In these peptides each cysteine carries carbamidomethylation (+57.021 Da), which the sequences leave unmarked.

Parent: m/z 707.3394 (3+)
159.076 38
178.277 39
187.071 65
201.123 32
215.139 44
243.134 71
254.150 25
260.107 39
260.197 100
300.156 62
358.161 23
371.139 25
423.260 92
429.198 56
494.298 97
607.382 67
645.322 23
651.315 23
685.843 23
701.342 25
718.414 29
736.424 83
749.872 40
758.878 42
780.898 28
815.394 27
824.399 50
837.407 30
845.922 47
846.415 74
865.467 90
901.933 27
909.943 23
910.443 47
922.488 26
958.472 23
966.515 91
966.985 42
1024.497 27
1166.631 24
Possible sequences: {"ADLEMQIESLTEELAYLK and an aluminium ion in place of three protons (+23.958 Da), position not fixed by the fragments": "90%"}
Taxon: Homo sapiens
Neutral mass: 2118.996 Da
Assigned peaks: a2+ (159.076); b2+ (187.071); int SL (201.123); int LT (215.139); int LE (243.134); int MQ (260.107); y2+ (260.197); b3+ (300.156); int DLE (358.161); y3+ (423.260); b4+ (429.198); y4+ (494.298); y5+ (607.382); y16+++ (645.322); y11-H2O++ (651.315); precursor-H2O+++ (701.342); y6-H2O+ (718.414); y6+ (736.424); y13++ (780.898); y14-H2O++ (837.407); y14++ (846.415); y7+ (865.467); y15-H2O++ (901.933); y16-H2O++ (958.472); y8+ (966.515); y10+ (1166.631)

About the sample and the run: Sample from Saccharomyces cerevisiae. Enzyme: trypsin. The instrument in this experiment was Orbitrap Fusion Lumos.